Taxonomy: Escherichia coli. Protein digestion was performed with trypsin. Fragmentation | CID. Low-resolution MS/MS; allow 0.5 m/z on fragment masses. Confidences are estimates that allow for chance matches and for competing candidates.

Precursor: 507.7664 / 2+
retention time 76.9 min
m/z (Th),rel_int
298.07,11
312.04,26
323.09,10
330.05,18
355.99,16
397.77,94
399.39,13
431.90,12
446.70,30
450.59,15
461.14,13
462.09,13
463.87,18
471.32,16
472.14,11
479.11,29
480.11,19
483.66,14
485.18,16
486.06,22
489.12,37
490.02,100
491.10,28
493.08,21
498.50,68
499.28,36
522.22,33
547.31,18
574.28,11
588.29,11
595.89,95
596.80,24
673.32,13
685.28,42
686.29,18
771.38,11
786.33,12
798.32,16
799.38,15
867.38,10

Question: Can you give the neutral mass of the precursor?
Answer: It comes to 1013.518 Da, via (m/z − 1.00728) × 2.

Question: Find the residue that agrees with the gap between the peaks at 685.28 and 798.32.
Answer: Subtraction gives 113.04, which matches the residue mass of leucine or isoleucine (L/I) (113.08).

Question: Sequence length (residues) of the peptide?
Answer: Length: 8 residues.

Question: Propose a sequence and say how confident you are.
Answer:
  DTLYFSLR, probability 0.98

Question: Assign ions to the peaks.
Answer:
parent-H2O++ 498.50
y5 685.28
y4 522.22
b3-H2O 312.04
b4 493.08
y5 13C 686.29
b3 330.05
y6 798.32